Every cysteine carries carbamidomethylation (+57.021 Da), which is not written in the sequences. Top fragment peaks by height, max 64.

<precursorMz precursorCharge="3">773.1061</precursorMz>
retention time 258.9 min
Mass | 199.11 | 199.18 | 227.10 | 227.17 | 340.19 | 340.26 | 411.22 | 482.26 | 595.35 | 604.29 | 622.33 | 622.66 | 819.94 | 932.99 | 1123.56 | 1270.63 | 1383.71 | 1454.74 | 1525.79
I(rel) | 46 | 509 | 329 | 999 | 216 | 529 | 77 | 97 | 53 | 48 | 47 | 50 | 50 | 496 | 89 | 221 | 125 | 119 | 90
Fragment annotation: 604.29 [y5], 1123.56 [y9], 1270.63 [y10], 1383.71 [y11], 1454.74 [y12], 1525.79 [y13], 819.94 [y14++], 932.99 [y16++], 227.17 [b2], 340.26 [b3], 199.18 [a2], 199.11 [int PE-CO], 227.10 [int PE], 340.19 [int LPE], 411.22 [int PEIA], 482.26 [int PEIAA], 595.35 [int PEIAAL]
Proposed sequence: LLLLPEIAALFDLYKAEQEK (0.99)
Modifications: none; Calculated mass: 2316.2981 Da; Error: -0.7 ppm; Protein match: ATP synthase subunit delta (atpH, Q88BX1); Protein's organism: Pseudomonas putida; Observed mass: 2316.296 Da

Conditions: Taxonomy: Pseudomonas putida KT2440. Experimental condition: strain: PaW85 (KT2440 isogenic); material: whole cells; genotype: truA deletion; medium: M9 glucose + casamino acids; time: mid-log phase. The proteins underwent trypsin digestion. For these measurements the instrument was LTQ Orbitrap XL.